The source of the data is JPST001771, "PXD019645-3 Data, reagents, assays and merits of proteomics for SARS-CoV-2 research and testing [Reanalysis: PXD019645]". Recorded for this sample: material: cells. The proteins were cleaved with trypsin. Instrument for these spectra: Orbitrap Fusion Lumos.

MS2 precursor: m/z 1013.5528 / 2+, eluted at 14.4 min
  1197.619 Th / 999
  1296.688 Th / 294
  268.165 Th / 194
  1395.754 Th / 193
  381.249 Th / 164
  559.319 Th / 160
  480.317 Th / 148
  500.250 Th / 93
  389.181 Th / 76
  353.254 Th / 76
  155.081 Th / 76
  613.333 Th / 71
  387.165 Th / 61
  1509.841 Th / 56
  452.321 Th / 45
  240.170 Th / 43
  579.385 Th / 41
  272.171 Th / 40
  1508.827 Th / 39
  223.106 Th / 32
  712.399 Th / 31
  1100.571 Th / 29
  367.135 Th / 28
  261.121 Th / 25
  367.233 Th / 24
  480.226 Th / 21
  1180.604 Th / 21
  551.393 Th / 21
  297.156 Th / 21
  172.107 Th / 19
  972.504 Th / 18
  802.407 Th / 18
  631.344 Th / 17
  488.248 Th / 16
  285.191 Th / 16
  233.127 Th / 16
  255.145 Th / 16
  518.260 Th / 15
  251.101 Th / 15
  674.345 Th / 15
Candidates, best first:
1. SYPGLLVVPQAVQDSSLPR | near certain
Mods: none | Chemical formula: C91H148N24O28 | Calculated monoisotopic mass: 2025.0895 Da | Intensity explained: 88% | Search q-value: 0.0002 | Measured neutral mass: 2025.091 Da | Stretches of unproven order: S1-Y2, P3-L5, A11-V12, S15-L17, P18-R19
Annotation:
  1197.619 Th / 999 "y11"
  1296.688 Th / 294 "y12"
  268.165 Th / 194 "int(PGL)"
  1395.754 Th / 193 "y13"
  381.249 Th / 164 "int(PGLL)"
  559.319 Th / 160 "y5"
  480.317 Th / 148 "int(PGLLV)"
  500.250 Th / 93 "b5-H2O"
  389.181 Th / 76 "?"
  353.254 Th / 76 "?"
  155.081 Th / 76 "int(PG)"
  613.333 Th / 71 "b6-H2O"
  387.165 Th / 61 "b4-H2O"
  1509.841 Th / 56 "y14 isotope"
  452.321 Th / 45 "?"
  240.170 Th / 43 "?"
  579.385 Th / 41 "int(PGLLVV)"
  272.171 Th / 40 "y2"
  1508.827 Th / 39 "y14"
  223.106 Th / 32 "a2"
  712.399 Th / 31 "b7-H2O"
  1100.571 Th / 29 "y10"
  367.135 Th / 28 "?"
  261.121 Th / 25 "int(YP)"
  367.233 Th / 24 "?"
  480.226 Th / 21 "?"
  1180.604 Th / 21 "y11-NH3"
  551.393 Th / 21 "?"
  297.156 Th / 21 "int(PQA)"
  172.107 Th / 19 "?"
  972.504 Th / 18 "y9"
  802.407 Th / 18 "y7"
  631.344 Th / 17 "b6"
  488.248 Th / 16 "?"
  285.191 Th / 16 "?"
  233.127 Th / 16 "int(YP-CO)"
  255.145 Th / 16 "y2-NH3"
  518.260 Th / 15 "b5"
  251.101 Th / 15 "b2"
  674.345 Th / 15 "y6"